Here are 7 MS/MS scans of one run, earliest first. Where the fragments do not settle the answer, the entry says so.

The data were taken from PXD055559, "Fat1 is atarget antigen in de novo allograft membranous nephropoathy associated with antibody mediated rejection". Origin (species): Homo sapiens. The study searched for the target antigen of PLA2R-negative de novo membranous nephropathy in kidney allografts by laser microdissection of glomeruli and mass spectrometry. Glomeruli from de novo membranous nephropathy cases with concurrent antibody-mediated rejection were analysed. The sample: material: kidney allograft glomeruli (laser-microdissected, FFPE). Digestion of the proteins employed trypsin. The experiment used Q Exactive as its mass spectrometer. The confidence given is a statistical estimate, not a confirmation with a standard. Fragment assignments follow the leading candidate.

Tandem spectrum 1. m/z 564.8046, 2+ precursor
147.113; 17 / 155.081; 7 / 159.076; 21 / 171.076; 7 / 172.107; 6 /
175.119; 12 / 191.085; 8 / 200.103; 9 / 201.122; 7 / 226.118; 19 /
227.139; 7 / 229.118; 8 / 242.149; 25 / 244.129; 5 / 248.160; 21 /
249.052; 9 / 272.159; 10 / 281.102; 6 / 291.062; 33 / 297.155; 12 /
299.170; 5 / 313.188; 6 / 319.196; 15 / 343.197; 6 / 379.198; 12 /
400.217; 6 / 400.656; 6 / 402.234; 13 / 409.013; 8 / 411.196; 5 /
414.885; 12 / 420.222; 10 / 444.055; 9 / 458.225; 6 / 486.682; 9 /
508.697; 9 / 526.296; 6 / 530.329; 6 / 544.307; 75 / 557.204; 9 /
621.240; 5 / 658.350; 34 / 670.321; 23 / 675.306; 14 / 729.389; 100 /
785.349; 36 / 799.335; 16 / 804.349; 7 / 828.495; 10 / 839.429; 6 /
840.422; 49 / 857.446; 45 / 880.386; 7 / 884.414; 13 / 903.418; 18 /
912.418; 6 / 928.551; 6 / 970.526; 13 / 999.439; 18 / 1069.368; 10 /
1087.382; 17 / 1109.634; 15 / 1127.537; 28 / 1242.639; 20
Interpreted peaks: none made
Interpretation: no peptide assigned
Seems to contain ions of: KDVDGAYMTK, 2+, precursor 564.27. Ions: y1 147.113, b2 244.129, y2 248.160, b3 343.197, y3 379.198, b4 458.225, y6 670.321, y7 785.349, b8 880.386, y8 884.414, y9 999.439

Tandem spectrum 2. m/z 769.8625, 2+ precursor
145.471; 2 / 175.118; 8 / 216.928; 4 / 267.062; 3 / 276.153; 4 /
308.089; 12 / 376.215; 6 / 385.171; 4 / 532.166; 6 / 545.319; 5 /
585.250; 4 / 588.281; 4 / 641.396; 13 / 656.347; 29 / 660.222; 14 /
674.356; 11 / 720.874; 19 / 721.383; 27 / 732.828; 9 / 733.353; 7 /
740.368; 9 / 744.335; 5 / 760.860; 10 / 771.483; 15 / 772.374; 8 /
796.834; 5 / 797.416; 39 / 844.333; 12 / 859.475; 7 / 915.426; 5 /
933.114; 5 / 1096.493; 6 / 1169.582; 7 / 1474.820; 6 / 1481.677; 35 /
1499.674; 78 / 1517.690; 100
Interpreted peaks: none made
Interpretation: unknown

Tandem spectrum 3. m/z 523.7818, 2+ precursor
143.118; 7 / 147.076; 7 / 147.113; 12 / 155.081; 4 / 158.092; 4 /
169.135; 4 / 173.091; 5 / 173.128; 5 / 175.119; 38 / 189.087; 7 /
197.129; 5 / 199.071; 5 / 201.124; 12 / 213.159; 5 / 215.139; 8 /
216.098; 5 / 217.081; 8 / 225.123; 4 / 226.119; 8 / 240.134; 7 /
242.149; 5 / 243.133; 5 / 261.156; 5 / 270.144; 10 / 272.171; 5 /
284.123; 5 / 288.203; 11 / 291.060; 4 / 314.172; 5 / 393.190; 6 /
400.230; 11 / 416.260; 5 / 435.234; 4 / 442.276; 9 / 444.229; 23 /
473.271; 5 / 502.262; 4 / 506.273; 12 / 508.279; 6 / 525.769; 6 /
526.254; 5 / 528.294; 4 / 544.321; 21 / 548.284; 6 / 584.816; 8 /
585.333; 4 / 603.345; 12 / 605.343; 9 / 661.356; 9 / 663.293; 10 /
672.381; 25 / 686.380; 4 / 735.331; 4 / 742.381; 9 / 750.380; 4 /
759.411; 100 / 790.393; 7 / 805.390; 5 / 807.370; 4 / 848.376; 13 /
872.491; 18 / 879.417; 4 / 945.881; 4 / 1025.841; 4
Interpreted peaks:
175.119: y1
288.203: y2
416.260: y3
544.321: y4
672.381: y5
759.411: y6
872.491: y7
158.092: y1-NH3
742.381: y6-NH3
270.144: b3-H2O
147.076: a2
173.128: internal SL-CO
201.124: internal SL
216.098: internal SQ
242.149: internal QL
Interpretation: SSLSQQQLR - very strong, 99%
From protein: Chondroitin sulfate proteoglycan 4 (CSPG4, Q6UVK1) | Residues: 1959-1967 | Residues the ladder does not order: none

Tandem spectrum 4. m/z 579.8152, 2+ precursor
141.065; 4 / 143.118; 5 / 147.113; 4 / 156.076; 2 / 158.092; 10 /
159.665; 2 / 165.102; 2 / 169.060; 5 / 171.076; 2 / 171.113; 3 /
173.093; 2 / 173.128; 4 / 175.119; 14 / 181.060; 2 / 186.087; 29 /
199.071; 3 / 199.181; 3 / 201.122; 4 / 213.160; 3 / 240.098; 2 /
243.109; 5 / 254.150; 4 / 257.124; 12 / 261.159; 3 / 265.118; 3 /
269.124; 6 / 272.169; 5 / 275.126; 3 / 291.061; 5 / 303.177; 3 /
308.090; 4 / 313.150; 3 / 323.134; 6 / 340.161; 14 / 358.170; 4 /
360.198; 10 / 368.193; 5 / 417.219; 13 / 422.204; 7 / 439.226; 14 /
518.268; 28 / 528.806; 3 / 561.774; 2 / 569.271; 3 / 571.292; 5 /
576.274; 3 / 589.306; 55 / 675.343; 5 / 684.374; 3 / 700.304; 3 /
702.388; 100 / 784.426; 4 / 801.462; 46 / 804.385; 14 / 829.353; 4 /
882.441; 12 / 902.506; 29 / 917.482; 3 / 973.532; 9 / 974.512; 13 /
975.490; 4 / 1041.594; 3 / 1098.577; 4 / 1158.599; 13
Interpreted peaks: none made
Interpretation: unknown

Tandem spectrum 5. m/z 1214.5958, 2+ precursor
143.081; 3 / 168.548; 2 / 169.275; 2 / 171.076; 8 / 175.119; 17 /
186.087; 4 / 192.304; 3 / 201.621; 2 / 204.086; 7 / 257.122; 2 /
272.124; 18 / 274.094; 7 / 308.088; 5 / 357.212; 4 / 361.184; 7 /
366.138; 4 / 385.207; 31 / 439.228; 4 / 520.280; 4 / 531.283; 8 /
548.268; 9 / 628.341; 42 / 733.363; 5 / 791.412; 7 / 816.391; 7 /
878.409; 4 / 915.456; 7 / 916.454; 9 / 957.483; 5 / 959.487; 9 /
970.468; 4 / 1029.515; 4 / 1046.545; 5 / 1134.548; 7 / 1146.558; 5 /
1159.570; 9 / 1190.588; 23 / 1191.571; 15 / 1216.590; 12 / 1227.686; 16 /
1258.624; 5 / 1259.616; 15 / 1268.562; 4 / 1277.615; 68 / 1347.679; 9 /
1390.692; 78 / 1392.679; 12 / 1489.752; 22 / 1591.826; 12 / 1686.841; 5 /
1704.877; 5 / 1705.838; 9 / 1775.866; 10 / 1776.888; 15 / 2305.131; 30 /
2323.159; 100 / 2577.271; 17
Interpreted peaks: none made
Interpretation: no reliable match

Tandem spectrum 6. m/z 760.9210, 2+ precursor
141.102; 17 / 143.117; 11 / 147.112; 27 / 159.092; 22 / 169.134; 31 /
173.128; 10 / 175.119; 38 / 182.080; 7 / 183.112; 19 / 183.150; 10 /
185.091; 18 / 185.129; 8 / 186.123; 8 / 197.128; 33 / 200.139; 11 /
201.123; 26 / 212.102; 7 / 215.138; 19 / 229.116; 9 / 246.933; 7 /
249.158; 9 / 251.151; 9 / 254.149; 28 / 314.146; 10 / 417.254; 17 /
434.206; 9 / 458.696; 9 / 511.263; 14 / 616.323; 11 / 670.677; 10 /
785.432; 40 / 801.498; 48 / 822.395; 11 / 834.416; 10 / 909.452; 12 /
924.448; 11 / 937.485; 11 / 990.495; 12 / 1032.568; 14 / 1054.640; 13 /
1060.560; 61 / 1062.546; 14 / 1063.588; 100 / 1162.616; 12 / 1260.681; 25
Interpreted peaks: none made
Interpretation: no peptide assigned

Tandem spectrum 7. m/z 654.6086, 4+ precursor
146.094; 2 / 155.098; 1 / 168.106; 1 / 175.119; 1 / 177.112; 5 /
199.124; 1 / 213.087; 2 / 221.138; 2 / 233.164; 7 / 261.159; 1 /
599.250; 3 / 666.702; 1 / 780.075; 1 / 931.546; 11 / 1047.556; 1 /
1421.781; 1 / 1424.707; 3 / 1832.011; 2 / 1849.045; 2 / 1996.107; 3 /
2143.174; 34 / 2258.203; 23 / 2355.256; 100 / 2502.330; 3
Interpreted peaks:
175.119: y1
931.546: y7
1421.781: y11
1849.045: y15
1996.107: y16
2143.174: y17
2258.203: y18
2355.256: y19
2502.330: y20
261.159: b2
1832.011: y15-NH3
233.164: a2
213.087: internal PD
Interpretation: LFPDFFTRVALYVDWIRSTLR - strong, 90%
From protein: Myeloblastin (PRTN3, P24158) | Residues: 228-248 | Residues the ladder does not order: T7-A10, L11-D14, W15-L20